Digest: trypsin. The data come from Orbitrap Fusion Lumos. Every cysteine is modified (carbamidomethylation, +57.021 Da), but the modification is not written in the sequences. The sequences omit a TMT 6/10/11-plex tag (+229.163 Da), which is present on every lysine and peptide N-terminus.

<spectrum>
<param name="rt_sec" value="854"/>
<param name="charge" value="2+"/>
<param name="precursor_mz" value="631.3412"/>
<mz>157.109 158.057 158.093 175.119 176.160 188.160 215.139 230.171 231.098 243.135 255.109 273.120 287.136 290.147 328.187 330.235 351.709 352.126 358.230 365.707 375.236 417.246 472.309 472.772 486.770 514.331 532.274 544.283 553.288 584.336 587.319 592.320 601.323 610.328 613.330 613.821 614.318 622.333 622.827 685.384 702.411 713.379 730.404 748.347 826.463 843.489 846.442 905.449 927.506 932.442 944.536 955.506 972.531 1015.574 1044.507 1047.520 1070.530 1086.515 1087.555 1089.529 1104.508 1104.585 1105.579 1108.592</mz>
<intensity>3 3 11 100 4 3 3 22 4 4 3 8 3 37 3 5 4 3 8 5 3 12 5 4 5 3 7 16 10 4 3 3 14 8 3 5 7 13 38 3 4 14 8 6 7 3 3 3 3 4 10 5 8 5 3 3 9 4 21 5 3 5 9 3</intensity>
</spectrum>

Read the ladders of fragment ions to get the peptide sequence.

Taking the precursor at m/z 631.3412 with its charge of 2+, we get a neutral mass of 1260.668 Da.

y series | from C-terminus | start H2O + H+ (19.018):
y1 175.119: +156.101 = R
y2 290.147: +115.028 = D
y4 532.274: +242.127 = perhaps E + L/I (order unknown)
y6 748.347: +216.073 = perhaps D + T, or E + S (order unknown)
Spacing between the final y ion and MH+: 513.33 = perhaps Q + R, after taking off the terminal +229.16 (order unknown)

The b series goes from the N-terminus, and its starting value is a proton (1.007):
b1 358.230: +357.223 = Q with the terminal +229.16
b2 514.331: +156.101 = R
b4 730.404: +216.073 = perhaps D + T, or E + S (order unknown)
b5 843.489: +113.085 = L/I
b6 972.531: +129.042 = E
b7 1087.555: +115.024 = D
Whole peptide (MH+, less water) minus the last b ion: 156.11 = R

Putting the steps together: QR[216.073 Da]LEDR. This is not a full sequence. L stands for leucine or isoleucine, which have the same mass.

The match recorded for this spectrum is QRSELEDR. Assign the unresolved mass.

- SE: calculated 216.075, observed 216.073
Whole peptide: calculated 1260.663 Da, measured 1260.668.

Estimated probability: 0.99
Marked peaks: y1 at 175.119, y2 at 290.147, y4 at 532.274, y6 at 748.347, b1 at 358.230, b2 at 514.331, b4 at 730.404, b4 2+ at 365.707, b5 at 843.489, b6 at 972.531, b6 2+ at 486.770, b7 at 1087.555, b7 2+ at 544.283, y1-H2O at 157.109, y1-NH3 at 158.093, y2-NH3 at 273.120, b3-NH3 at 584.336, b4-NH3 at 713.379, b5-NH3 at 826.463, b6-NH3 at 955.506, b7-NH3 at 1070.530, a1 at 330.235, a4 at 702.411, a6 at 944.536, precursor-H2O 2+ at 622.333, precursor-NH3 2+ at 622.827, int. EL-CO at 215.139, int. EL at 243.135, tag ion at 230.171